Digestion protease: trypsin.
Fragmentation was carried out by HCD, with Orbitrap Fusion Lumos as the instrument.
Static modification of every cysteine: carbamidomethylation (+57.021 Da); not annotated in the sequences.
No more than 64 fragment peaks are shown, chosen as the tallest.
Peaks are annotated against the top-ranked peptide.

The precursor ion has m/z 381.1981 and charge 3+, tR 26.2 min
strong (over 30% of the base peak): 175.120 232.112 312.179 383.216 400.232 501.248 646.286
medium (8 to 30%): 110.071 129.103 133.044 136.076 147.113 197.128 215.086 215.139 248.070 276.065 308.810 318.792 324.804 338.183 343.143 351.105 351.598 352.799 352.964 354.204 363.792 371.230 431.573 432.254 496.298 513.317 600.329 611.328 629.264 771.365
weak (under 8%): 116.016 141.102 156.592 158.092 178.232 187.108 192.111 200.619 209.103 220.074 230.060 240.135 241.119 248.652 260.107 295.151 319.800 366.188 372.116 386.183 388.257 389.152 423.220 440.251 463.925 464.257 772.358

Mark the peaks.
m/z 175.120: y1 +R
m/z 312.179: y2 +H
m/z 156.592: y2^2
m/z 383.216: y3 +A
m/z 192.111: y3^2
m/z 496.298: y4 +I
m/z 248.652: y4^2
m/z 611.328: y5 +D
m/z 771.365: y6 +C
m/z 386.183: y6^2
m/z 371.230: b3 +KEL
m/z 646.286: b5 +CD
m/z 158.092: y1-NH3
m/z 295.151: y2-NH3
m/z 366.188: y3-NH3
m/z 240.135: b2-H2O
m/z 241.119: b2-NH3
m/z 354.204: b3-NH3
m/z 629.264: b5-NH3
m/z 389.152: LCD internal
m/z 110.071: Imm-H
m/z 133.044: Imm-C(cam)

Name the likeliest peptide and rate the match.
KELCDIAHR [high]

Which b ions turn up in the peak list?
b3 and b5.